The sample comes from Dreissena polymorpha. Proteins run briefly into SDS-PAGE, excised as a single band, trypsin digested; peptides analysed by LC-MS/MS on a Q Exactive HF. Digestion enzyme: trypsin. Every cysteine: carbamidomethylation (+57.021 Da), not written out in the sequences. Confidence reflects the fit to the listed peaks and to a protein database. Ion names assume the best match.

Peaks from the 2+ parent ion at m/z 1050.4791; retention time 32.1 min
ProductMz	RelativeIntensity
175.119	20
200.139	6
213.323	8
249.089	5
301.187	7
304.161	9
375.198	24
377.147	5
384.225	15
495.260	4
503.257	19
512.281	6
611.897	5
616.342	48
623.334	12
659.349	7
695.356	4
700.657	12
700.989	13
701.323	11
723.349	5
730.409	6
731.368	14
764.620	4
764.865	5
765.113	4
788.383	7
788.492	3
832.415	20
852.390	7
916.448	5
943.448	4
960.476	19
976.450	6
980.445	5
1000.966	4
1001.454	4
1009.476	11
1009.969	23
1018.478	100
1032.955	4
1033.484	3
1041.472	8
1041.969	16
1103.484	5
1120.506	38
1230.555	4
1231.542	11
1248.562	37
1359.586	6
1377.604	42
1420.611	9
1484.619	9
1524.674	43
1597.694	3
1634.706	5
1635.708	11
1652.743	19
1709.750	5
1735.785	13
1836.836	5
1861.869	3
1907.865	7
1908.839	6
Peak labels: {"175.12": "y1", "200.14": "b2", "249.09": "TM[Oxidation] internal", "301.19": "b3", "304.16": "y2", "375.20": "y3", "377.15": "TM[Oxidation]Q internal", "384.23": "b4-CH4SO", "503.26": "y4", "512.28": "b5-CH4SO", "616.34": "y5", "659.35": "b6-CH4SO", "695.36": "a6", "723.35": "b6", "731.37": "y6", "832.42": "y7", "852.39": "b7", "916.45": "b8-CH4SO", "943.45": "y8-NH3", "960.48": "y8", "980.45": "b8", "1018.48": "precursor-CH4SO^2", "1041.47": "precursor-H2O^2", "1041.97": "precursor-NH3^2", "1103.48": "y9-NH3", "1120.51": "y9", "1230.56": "y10-H2O", "1231.54": "y10-NH3", "1248.56": "y10", "1359.59": "y11-H2O", "1377.60": "y11", "1420.61": "b12-CH4SO", "1484.62": "b12", "1524.67": "y12", "1597.69": "b13", "1635.71": "y13-NH3", "1652.74": "y13", "1907.87": "y16-CH4SO"}
ID: KATM[Oxidation]QFEQCQTDLQAER - 99%
Modified residues: oxidation on M4
Mass error: +1.2 ppm
Bond coverage: 15 of 16
Protein: Myosin motor domain-containing protein (DPMN_026642, A0A9D4RDQ0)
Residues: 1654-1670
Neutral mass: 2098.944 Da